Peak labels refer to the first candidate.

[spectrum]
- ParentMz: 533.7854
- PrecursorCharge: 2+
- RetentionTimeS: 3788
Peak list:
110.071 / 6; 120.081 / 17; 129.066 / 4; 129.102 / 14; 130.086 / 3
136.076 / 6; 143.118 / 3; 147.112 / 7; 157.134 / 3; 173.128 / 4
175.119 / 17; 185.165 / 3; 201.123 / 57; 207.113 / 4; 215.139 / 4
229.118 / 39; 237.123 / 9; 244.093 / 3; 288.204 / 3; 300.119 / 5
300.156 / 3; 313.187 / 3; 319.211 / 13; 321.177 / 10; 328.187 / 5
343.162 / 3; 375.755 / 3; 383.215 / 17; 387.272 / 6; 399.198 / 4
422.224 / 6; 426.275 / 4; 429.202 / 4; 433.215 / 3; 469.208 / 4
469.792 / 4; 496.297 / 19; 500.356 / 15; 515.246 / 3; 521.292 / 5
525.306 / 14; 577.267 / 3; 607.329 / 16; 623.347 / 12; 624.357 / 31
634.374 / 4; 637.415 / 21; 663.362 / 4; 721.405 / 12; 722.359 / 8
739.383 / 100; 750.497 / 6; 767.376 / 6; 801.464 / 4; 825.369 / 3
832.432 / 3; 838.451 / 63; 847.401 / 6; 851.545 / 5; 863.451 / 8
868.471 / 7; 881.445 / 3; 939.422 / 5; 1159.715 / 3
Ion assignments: 175.119 y1, 383.215 y3, 496.297 y4, 624.357 y5, 739.383 y6, 838.451 y7, 229.118 b2, 328.187 b3, 607.329 y5-NH3, 722.359 y6-NH3, 201.123 a2, 244.093 internal DQ, 313.187 internal QLA, 343.162 internal VDQ, 110.071 imm H
Assignment: DLVDQLAHR
Est. probability: 0.99
Modifications: none
Mass error: -0.4 ppm
Matched intensity: 56%
Cleavages seen: 6 of 8
Protein: Uncharacterized protein (g.22145, A0A1B6GCI3)
Residues: 780-788
Neutral mass: 1065.556 Da
Residues the ladder does not order: D1-L2, A7-H8
Likely co-fragmented peptide: AGAFSLVTSSK (2+, m/z 534.29): 129.066 b2, 147.112 y1, 321.177 y3, 422.224 y4, 521.292 y5, 634.374 y6, 721.405 y7, 868.471 y8

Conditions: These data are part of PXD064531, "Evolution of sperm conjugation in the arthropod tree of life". The sample: organism: Cuerna striata; material: spermatostyles (pooled from several males); extract: SDS-PAGE gel slice, in-gel tryptic digest; fraction: gel slice 2. Protein digestion was performed with trypsin. Instrument: Orbitrap Fusion Lumos.